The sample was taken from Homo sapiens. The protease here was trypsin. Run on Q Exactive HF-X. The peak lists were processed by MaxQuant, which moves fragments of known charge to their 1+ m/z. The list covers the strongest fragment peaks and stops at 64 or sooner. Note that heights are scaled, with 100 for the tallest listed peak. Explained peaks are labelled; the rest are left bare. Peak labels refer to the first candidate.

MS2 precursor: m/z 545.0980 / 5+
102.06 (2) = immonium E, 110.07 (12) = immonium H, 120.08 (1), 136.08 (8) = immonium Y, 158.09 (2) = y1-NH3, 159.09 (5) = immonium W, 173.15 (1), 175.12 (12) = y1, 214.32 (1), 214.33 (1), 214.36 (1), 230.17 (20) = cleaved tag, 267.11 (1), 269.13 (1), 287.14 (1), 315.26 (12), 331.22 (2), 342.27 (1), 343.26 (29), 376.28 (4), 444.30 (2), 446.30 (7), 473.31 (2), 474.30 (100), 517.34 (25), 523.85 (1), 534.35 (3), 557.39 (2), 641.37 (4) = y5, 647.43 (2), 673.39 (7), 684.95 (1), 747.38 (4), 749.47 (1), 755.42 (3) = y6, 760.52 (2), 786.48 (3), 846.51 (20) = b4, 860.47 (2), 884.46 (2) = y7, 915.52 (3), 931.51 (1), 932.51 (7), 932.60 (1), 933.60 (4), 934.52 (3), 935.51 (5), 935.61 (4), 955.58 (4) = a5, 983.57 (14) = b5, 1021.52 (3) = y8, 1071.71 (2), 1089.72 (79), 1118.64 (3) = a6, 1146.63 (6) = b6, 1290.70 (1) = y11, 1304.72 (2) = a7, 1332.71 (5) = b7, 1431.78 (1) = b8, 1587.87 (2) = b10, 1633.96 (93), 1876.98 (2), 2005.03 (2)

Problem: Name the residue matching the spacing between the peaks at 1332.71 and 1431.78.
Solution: For a gap of 99.07, the match is valine (V), with residue mass 99.07.

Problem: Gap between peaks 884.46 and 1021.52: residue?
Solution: Between the peaks lies a gap of 137.06, matching histidine (H), for which the residue mass is 137.06.

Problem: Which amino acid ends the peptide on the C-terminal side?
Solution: Arginine, i.e. R.

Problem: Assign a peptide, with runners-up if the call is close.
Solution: [TMT6plex]-GK[TMT6plex]SDHYWVVGIHENPQQLR - 0.99

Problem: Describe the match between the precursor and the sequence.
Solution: m/z (calc) = 545.0983; error = -0.6 ppm.

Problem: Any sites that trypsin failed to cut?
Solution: Yes: after K2 (1 in all).

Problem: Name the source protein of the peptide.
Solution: WD repeat and HMG-box DNA-binding protein 1 (WDHD1, O75717), residues 670 to 688.

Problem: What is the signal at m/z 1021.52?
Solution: The signal at m/z 1021.52 corresponds to y8, namely the last 8 residues (HENPQQLR), charge 1+.